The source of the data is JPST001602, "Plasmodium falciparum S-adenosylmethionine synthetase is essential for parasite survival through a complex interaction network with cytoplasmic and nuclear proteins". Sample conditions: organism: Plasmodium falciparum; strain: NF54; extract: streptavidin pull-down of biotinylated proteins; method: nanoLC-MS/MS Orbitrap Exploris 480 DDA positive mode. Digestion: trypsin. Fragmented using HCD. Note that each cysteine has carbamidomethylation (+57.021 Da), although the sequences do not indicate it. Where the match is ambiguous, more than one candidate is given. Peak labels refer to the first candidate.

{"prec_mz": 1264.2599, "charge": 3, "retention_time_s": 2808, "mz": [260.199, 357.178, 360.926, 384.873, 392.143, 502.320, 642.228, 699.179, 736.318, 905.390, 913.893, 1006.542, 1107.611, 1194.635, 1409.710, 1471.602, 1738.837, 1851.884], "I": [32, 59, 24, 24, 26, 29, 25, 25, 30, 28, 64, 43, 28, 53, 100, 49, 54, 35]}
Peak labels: 260.199 y2, 502.320 y4, 1006.542 y8, 1107.611 y9, 1194.635 y10, 1409.710 y12, 1738.837 y15, 913.893 b15^2, 905.390 b15-NH3^2, 357.178 internal-NEI, 392.143 internal-FED
Best hit: DIFEDSYNKDNEINELLDDVNTSTFEDIEIIK - 0.90
Modifications: none
Error: -1.4 ppm
Bonds covered: 8 of 31
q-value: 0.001
Measured neutral mass: 3789.758 Da